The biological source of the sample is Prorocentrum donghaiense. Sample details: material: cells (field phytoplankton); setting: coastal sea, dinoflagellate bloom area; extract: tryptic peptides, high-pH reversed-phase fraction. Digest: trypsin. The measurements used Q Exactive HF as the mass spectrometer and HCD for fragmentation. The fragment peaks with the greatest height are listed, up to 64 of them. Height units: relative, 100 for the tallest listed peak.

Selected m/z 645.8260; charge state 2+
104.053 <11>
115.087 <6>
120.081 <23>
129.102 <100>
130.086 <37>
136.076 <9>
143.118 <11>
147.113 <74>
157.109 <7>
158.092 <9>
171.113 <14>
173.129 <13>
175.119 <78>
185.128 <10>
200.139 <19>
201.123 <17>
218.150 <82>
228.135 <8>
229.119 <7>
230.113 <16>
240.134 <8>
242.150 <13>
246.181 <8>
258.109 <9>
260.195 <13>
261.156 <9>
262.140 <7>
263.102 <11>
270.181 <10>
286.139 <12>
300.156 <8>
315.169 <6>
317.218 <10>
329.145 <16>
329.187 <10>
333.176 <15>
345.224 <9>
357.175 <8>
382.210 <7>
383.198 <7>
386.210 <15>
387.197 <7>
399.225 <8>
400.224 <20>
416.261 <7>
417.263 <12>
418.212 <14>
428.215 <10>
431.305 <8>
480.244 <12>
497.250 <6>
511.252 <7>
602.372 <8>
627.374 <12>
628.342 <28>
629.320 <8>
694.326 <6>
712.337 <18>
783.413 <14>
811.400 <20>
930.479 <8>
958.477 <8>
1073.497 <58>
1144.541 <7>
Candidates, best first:
1. RNPENTVFDAK (very strong, 99%)
Calculated monoisotopic mass: 1289.6364 Da
Explained intensity: 50%
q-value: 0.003
Specificity: one end was not made by the enzyme
Fragment matches: 129.102 (y1-18), 218.150 (y2), 147.113 (y1), 1073.497 (b9), 130.086 (y1-17), 120.081 (imm F), 811.400 (b7), 200.139 (y2-18), 712.337 (b6), 201.123 (y2-17), 333.176 (y3), 783.413 (a7), 480.244 (y4), 930.479 (a8), 958.477 (b8), 1144.541 (b10), 315.169 (y3-18), 497.250 (b4), 694.326 (b6-18)